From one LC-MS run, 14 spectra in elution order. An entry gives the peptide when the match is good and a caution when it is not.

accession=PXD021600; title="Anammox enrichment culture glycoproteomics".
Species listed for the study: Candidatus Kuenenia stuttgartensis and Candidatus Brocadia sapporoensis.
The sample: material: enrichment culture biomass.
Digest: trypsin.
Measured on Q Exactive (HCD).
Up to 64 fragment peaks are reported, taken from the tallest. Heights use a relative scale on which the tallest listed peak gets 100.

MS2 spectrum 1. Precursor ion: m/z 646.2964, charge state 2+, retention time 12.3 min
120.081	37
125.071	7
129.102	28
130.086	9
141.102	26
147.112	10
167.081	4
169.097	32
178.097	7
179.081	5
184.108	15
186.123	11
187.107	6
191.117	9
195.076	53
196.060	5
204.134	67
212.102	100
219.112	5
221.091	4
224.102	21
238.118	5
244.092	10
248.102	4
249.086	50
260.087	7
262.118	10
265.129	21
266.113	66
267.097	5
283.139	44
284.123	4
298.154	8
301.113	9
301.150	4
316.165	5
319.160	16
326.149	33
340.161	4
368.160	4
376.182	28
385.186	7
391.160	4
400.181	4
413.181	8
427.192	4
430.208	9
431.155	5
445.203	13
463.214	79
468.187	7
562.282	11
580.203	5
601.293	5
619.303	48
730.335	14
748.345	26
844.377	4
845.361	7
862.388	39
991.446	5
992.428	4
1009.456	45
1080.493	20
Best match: NPAFNEGVSGN[Deamidated]GK 0.99
Elemental formula: C54H82N16O21
Assigned peaks:
147.11,y1
204.13,y2
319.16,y3
376.18,y4
463.21,y5
562.28,y6
619.30,y7
748.35,y8
862.39,y9
1009.46,y10
1080.49,y11
212.10,b2
283.14,b3
430.21,b4
129.10,y1-H2O
130.09,y1-NH3
186.12,y2-H2O
187.11,y2-NH3
445.20,y5-H2O
601.29,y7-H2O
301.15,y7-H2O²⁺
730.34,y8-H2O
844.38,y9-H2O
845.36,y9-NH3
991.45,y10-H2O
992.43,y10-NH3
195.08,b2-NH3
265.13,b3-H2O
266.11,b3-NH3
413.18,b4-NH3
184.11,a2
141.10,int. PA-CO
169.10,int. PA
191.12,int. AF-CO
219.11,int. AF
244.09,int. NE
260.09,int. SGN[Deamidated]
262.12,int. FN
301.11,int. NEG
316.17,int. PAF
391.16,int. FNE
400.18,int. NEGV
120.08,F immonium

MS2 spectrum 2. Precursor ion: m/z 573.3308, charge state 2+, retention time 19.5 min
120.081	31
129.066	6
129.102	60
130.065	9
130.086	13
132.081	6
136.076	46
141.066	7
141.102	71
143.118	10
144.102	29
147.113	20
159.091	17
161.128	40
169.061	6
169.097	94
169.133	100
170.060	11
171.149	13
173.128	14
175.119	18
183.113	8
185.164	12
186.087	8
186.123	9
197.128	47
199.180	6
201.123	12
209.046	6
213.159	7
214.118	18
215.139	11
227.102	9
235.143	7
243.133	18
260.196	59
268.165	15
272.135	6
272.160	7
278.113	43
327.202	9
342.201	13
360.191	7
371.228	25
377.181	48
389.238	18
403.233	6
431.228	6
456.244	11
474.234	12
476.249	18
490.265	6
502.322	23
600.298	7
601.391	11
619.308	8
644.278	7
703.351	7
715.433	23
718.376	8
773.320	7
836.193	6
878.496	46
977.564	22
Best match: APVYNVIEVK[Methyl] 0.35; APVYNVIE[Methyl]VK 0.25
Localization is not certain.
Assigned peaks (first sequence):
161.13,y1
260.20,y2
389.24,y3
502.32,y4
601.39,y5
715.43,y6
878.50,y7
977.56,y8
169.10,b2
268.17,b3
431.23,b4
143.12,y1-H2O
144.10,y1-NH3
371.23,y3-H2O
141.10,a2
403.23,a4
169.13,int. PV-CO
185.16,int. VI-CO
186.12,int. NV-CO
197.13,int. PV
213.16,int. VI
214.12,int. NV
215.14,int. IE-CO
243.13,int. IE
278.11,int. YN
327.20,int. NVI
342.20,int. VIE
360.19,int. PVY
377.18,int. VYN
456.24,int. NVIE
474.23,int. PVYN
476.25,int. VYNV
490.27,int. YNVI
136.08,Y immonium

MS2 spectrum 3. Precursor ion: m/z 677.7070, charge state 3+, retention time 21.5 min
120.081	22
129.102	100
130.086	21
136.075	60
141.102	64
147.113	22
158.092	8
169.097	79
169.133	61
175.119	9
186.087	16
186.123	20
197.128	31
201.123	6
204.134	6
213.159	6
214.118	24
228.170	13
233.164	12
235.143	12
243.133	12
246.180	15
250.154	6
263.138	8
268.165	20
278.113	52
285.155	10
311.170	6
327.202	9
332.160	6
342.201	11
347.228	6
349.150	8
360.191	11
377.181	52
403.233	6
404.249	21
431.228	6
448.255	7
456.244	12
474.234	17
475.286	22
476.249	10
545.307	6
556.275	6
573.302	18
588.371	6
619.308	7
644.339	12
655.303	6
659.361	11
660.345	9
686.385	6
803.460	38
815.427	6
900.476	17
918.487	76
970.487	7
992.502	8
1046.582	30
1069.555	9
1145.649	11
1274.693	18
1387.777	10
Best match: APVYNVIEVKN[Deamidated]GGTIAGTVK 0.99
Elemental formula: C91H151N23O29
Assigned peaks:
147.11,y1
246.18,y2
347.23,y3
404.25,y4
475.29,y5
588.37,y6
803.46,y9
918.49,y10
1046.58,y11
1145.65,y12
1274.69,y13
1387.78,y14
169.10,b2
268.17,b3
431.23,b4
644.34,b6
129.10,y1-H2O
130.09,y1-NH3
228.17,y2-H2O
900.48,y10-H2O
250.15,b3-H2O
141.10,a2
403.23,a4
169.13,int. PV-CO
186.12,int. NV-CO
197.13,int. PV
201.12,int. TV
213.16,int. VI
214.12,int. NV
235.14,int. VY-CO
243.13,int. IE
263.14,int. VY
278.11,int. YN
327.20,int. NVI
342.20,int. VIE
360.19,int. PVY
377.18,int. VYN
456.24,int. NVIE
474.23,int. PVYN
476.25,int. VYNV
573.30,int. PVYNV
686.39,int. PVYNVI
136.08,Y immonium

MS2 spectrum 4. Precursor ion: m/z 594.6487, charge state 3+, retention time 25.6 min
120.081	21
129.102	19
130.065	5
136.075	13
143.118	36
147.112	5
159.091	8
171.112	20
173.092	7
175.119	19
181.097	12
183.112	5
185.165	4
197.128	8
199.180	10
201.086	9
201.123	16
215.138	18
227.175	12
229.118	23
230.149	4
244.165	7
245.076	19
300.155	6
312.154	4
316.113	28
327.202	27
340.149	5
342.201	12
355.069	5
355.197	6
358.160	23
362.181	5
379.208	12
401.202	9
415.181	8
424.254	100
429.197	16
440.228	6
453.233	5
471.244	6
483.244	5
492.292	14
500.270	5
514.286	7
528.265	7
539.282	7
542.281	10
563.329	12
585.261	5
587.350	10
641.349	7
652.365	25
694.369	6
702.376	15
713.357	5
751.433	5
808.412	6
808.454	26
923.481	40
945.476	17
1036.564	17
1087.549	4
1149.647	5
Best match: KSERPDLFNMAIGFR picked at isotope +1 0.90
Elemental formula: C79H125N23O22S
Assigned peaks:
175.12,y1
379.21,y3
492.29,y4
563.33,y5
694.37,y6
808.41,y7
173.09,b3²⁺
713.36,b6
1087.55,b9
362.18,y3-NH3
120.08,F immonium

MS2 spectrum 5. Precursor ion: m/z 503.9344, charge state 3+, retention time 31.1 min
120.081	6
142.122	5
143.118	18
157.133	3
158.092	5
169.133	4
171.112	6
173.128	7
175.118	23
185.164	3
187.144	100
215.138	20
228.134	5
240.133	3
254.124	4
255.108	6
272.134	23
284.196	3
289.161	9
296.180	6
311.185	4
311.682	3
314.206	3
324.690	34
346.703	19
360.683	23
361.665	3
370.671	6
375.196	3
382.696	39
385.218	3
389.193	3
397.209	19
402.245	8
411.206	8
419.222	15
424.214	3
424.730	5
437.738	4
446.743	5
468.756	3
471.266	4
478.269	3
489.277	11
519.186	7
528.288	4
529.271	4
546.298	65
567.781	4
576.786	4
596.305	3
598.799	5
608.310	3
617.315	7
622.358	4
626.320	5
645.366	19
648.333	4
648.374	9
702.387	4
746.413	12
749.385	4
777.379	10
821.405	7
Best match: TLVAILDTVGSINR and a calcium ion in place of two protons (+37.947 Da), position not fixed by the fragments 0.90
Assigned peaks:
175.12,y1
289.16,y2
402.25,y3
489.28,y4
546.30,y5
645.37,y6
746.41,y7
598.80,y11²⁺
648.33,y12²⁺
215.14,b2
314.21,b3
158.09,y1-NH3
272.13,y2-NH3
385.22,y3-NH3
471.27,y4-H2O
528.29,y5-H2O
529.27,y5-NH3
187.14,a2
143.12,int. VA-CO
171.11,int. VA
228.13,int. IN
284.20,int. LVA

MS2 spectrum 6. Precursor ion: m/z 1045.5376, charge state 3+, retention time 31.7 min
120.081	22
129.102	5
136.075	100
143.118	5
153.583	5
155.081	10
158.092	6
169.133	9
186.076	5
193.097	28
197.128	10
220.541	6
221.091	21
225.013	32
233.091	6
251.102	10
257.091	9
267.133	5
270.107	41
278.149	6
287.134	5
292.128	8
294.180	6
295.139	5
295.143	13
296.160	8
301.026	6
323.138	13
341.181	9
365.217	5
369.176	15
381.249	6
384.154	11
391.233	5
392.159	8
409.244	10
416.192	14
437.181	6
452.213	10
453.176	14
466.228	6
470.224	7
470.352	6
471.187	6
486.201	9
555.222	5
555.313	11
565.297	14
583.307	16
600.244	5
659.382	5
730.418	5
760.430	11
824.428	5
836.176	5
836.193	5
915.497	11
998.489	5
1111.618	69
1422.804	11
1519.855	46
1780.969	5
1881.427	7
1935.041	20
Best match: GYYSFPGDVTLPGFNPPTIPVGGAATGTRPK 0.90
Elemental formula: C145H216N36O42
Assigned peaks:
659.38,y6
730.42,y7
915.50,y10
1111.62,y12
1422.80,y15
1519.86,y16
760.43,y16²⁺
1780.97,y18
1935.04,y20
221.09,b2
384.15,b3
471.19,b4
129.10,y1-H2O
453.18,b4-H2O
600.24,b5-H2O
193.10,a2
155.08,int. PG
169.13,int. PV-CO
197.13,int. PV
233.09,int. YS-H2O
251.10,int. YS
270.11,int. PGD
278.15,int. PPT-H2O
296.16,int. PPT
369.18,int. PGDV
409.24,int. PPTI
416.19,int. PGFN
470.22,int. PGDVT
583.31,int. PGDVTL
120.08,F immonium
136.08,Y immonium

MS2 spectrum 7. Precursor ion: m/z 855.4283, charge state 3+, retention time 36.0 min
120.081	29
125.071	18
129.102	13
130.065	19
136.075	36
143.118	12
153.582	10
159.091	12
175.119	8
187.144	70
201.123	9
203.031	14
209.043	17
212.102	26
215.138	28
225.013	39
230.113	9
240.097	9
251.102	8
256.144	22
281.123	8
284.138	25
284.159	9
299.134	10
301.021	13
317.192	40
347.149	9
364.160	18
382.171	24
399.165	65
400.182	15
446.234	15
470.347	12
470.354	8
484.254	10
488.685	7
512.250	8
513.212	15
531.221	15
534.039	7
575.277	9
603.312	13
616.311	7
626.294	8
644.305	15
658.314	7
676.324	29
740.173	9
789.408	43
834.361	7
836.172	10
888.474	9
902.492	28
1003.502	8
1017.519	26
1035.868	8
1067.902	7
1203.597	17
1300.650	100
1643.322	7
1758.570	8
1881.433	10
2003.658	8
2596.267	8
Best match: TISYGVPNSTMIPWDILTEE[Methyl]QR 0.20; TISYGVPNSTMIPWDILTEEQR[Methyl] 0.10
Localization is not certain.
Assigned peaks (first sequence):
175.12,y1
446.23,y3
575.28,y4
676.32,y5
789.41,y6
902.49,y7
1017.52,y8
1203.60,y9
1300.65,y10
215.14,b2
658.31,y5-H2O
284.16,b3-H2O
603.31,b6-H2O
187.14,a2
281.12,int. PNS-H2O
299.13,int. PNS
399.17,int. PWD
400.18,int. PNST
512.25,int. IPWD
531.22,int. PNSTM
644.31,int. PNSTMI
136.08,Y immonium
159.09,W immonium

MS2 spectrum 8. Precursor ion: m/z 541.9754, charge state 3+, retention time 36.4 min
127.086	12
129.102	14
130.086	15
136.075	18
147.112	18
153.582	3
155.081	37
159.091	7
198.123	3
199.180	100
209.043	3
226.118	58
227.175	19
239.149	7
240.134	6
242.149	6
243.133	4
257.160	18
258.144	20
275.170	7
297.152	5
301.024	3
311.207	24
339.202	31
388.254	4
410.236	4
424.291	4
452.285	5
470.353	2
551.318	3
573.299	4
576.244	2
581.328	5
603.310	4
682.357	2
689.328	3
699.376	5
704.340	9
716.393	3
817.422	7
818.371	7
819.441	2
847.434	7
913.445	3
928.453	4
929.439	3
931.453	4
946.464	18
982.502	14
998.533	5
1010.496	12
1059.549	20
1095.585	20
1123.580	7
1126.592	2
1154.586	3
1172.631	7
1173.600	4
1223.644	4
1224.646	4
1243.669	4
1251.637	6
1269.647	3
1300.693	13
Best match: LLPGALIELMYIQK with a sodium ion in place of a proton (+21.982 Da); the site is not settled 0.90
Assigned peaks:
147.11,y1
275.17,y2
388.25,y3
551.32,y4
682.36,y5
946.46,y7
1059.55,y8
1172.63,y9
1243.67,y10
1300.69,y11
699.38,y12²⁺
227.18,b2
452.29,b5
129.10,y1-H2O
130.09,y1-NH3
257.16,y2-H2O
258.14,y2-NH3
928.45,y7-H2O
929.44,y7-NH3
199.18,a2
424.29,a5
127.09,int. PG-CO
155.08,int. PG
226.12,int. PGA
242.15,int. IQ
339.20,int. LPGA
603.31,int. PGALIE[Cation:Na]
136.08,Y immonium

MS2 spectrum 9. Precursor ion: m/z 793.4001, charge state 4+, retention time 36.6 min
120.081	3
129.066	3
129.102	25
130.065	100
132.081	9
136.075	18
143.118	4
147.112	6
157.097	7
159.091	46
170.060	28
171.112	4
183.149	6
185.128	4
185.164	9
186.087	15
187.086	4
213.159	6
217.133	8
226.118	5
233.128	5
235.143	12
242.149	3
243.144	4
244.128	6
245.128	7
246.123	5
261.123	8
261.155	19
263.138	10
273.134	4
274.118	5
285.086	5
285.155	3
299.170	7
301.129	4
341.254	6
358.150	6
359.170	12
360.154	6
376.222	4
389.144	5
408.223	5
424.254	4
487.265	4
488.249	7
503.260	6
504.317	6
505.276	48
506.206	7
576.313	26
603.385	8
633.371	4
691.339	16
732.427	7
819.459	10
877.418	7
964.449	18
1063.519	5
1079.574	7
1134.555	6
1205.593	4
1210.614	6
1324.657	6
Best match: KIVYVESPYMNWGVGQLAAVSWDAPFNK picked at isotope +1 0.98
Elemental formula: C149H217N35O40S
Protein: Hydrazine synthase subunit alpha (kuste2861, Q1Q0T2)
Organism: Kuenenia stuttgartiensis
Assigned peaks:
147.11,y1
261.16,y2
408.22,y3
505.28,y4
576.31,y5
691.34,y6
877.42,y7
964.45,y8
1063.52,y9
1134.56,y10
1205.59,y11
341.25,b3
504.32,b4
603.39,b5
732.43,b6
819.46,b7
1079.57,b9
1210.61,b10
1324.66,b11
129.10,y1-H2O
243.14,y2-H2O
244.13,y2-NH3
487.27,y4-H2O
488.25,y4-NH3
143.12,int. AV-CO
157.10,int. GV
171.11,int. AV
185.13,int. LA
185.16,int. IV-CO
186.09,int. GQ
213.16,int. IV
217.13,int. PF-CO
233.13,int. PY-CO
235.14,int. VY-CO
242.15,int. QL
245.13,int. PF
246.12,int. SW-CO
261.12,int. PY
263.14,int. VY
273.13,int. NW-CO
274.12,int. SW
285.16,int. VGQ
299.17,int. GQL
301.13,int. NW
358.15,int. NWG
359.17,int. PFN
376.22,int. IVY
389.14,int. SWD
506.21,int. PYMN
120.08,F immonium
136.08,Y immonium
159.09,W immonium

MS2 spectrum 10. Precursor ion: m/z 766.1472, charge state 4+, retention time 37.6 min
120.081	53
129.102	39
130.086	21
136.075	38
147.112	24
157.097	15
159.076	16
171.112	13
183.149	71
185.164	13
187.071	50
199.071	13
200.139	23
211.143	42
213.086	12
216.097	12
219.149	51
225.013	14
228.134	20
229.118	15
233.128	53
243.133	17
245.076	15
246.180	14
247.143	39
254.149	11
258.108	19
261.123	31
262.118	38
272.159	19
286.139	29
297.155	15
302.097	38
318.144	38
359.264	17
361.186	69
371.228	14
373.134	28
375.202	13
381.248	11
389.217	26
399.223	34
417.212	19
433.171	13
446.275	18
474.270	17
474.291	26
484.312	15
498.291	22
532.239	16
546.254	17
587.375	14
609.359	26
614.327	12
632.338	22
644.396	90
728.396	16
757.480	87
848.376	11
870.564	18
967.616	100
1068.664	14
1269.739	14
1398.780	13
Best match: VFNISALEAGEDPYGVESNTPIIGLDLVK picked at isotope +1 0.99
Elemental formula: C138H218N32O46
Assigned peaks:
147.11,y1
246.18,y2
359.26,y3
474.29,y4
587.38,y5
644.40,y6
757.48,y7
870.56,y8
967.62,y9
484.31,y9²⁺
1068.66,y10
1269.74,y12
1398.78,y13
247.14,b2
361.19,b3
474.27,b4
632.34,b6
129.10,y1-H2O
130.09,y1-NH3
614.33,b6-H2O
728.40,b7-NH3
219.15,a2
446.28,a4
157.10,int. GV
159.08,int. SA
171.11,int. IG
183.15,int. PI-CO
187.07,int. GE
200.14,int. NI-CO
211.14,int. PI
213.09,int. DP
216.10,int. NT
228.13,int. NI
229.12,int. VE
233.13,int. PY-CO
243.13,int. LE
245.08,int. ED
254.15,int. ISA-H2O
258.11,int. EAG
261.12,int. PY
262.12,int. FN
272.16,int. ISA
286.14,int. GVE
302.10,int. GED
318.14,int. PYG
373.13,int. AGED
375.20,int. FNI
381.25,int. PIIG
399.22,int. IGLD
417.21,int. PYGV
433.17,int. DPYG
546.25,int. PYGVE
609.36,int. PIIGLD
120.08,F immonium
136.08,Y immonium

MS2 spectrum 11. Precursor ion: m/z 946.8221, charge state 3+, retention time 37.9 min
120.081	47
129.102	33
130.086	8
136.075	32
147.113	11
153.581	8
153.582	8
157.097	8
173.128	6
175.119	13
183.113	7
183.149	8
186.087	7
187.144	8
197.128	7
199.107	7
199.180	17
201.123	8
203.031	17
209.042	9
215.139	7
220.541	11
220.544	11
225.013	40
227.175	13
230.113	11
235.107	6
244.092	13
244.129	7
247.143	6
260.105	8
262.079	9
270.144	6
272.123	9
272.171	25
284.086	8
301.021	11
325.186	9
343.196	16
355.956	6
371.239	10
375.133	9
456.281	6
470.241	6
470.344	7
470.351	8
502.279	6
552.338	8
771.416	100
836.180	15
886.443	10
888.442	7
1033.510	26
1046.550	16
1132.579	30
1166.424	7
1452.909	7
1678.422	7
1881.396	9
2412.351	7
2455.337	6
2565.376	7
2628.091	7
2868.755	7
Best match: IITQLYENALM[Oxidation]QDGVVFDPTAMVPR picked at isotope +1 0.85
Elemental formula: C126H201N31O39S2
Protein: Chaperone protein HtpG (HtpG, Q1PZN3)
Organism: Kuenenia stuttgartiensis
Assigned peaks:
175.12,y1
272.17,y2
371.24,y3
502.28,y4
771.42,y7
886.44,y8
1033.51,y9
1132.58,y10
227.18,b2
456.28,b4
1046.55,b9
552.34,b5-NH3
199.18,a2
129.10,int. GV-CO
157.10,int. GV
186.09,int. NA
187.14,int. IT-CO
197.13,int. VP
199.11,int. PT
215.14,int. IT
230.11,int. TQ
244.09,int. EN
247.14,int. VF
270.14,int. PTA
272.12,int. DGV
325.19,int. ITQ-H2O
343.20,int. ITQ
120.08,F immonium
136.08,Y immonium

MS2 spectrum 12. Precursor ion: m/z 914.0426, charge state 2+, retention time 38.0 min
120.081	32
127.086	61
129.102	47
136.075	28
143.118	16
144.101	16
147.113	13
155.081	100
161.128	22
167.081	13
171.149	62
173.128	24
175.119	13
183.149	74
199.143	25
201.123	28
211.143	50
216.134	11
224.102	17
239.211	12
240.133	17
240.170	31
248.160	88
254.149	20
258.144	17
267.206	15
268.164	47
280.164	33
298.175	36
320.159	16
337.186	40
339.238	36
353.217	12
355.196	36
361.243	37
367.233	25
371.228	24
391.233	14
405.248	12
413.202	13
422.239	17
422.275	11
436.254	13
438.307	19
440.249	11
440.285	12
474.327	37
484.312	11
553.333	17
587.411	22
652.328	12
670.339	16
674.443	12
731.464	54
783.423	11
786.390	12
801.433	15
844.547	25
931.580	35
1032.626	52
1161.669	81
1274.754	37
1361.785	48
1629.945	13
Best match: not identified

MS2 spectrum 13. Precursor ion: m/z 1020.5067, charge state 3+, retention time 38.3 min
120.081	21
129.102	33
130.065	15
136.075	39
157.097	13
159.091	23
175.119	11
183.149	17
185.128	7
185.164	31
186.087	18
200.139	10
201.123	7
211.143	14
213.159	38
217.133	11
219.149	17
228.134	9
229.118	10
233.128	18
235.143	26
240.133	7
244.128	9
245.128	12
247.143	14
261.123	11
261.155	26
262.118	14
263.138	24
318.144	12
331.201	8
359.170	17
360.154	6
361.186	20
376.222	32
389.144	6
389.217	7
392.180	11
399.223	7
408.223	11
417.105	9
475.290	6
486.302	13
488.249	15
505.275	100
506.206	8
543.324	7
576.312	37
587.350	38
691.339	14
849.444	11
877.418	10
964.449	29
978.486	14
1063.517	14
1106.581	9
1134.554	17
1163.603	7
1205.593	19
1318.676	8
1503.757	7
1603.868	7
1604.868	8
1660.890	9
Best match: IVYVESPYM[Oxidation]NWGVGQLAAVSWDAPFNK picked at isotope +2 0.55; IVYVESPYMNW[Oxidation]GVGQLAAVSWDAPFNK picked at isotope +2 0.30
Localization is not certain.
Protein: Hydrazine synthase subunit alpha (kuste2861, Q1Q0T2)
Organism: Kuenenia stuttgartiensis
Assigned peaks (first sequence):
261.16,y2
408.22,y3
505.28,y4
576.31,y5
691.34,y6
877.42,y7
964.45,y8
1063.52,y9
1134.55,y10
1205.59,y11
1318.68,y12
1503.76,y14
213.16,b2
376.22,b3
475.29,b4
129.10,y1-H2O
244.13,y2-NH3
488.25,y4-NH3
185.16,a2
157.10,int. GV
185.13,int. LA
186.09,int. GQ
201.12,int. VE-CO
217.13,int. PF-CO
229.12,int. VE
233.13,int. PY-CO
235.14,int. VY-CO
245.13,int. PF
261.12,int. PY
262.12,int. FN
263.14,int. VY
359.17,int. PFN
389.14,int. SWD
392.18,int. YVE
120.08,F immonium
136.08,Y immonium
159.09,W immonium

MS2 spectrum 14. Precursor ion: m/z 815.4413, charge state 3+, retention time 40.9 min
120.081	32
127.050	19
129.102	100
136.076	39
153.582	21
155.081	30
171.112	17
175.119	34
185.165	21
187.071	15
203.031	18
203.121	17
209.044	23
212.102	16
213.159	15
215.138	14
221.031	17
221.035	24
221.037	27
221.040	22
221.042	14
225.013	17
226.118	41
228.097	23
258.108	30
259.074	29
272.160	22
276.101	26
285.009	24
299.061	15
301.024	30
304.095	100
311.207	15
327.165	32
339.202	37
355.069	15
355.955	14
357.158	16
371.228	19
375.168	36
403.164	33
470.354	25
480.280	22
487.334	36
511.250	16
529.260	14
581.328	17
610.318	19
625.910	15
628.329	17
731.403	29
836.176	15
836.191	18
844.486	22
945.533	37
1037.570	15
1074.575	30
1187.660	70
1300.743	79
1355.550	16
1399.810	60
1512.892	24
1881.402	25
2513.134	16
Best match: N[Deamidated]GMVLGEASALVILETLEDALKR picked at isotope +1 0.90
Elemental formula: C106H183N27O36S
Protein: 3-oxoacyl-(Acyl-carrier-protein) synthase, KASII (KsCSTR_20960, A0A6G7GPN6)
Organism: Kuenenia stuttgartiensis
Assigned peaks:
175.12,y1
487.33,y4
731.40,y6
844.49,y7
945.53,y8
1074.58,y9
1187.66,y10
1300.74,y11
1399.81,y12
1512.89,y13
304.10,b3
403.16,b4
276.10,a3
375.17,a4
258.11,int. GEA
272.16,int. SAL
371.23,int. SALV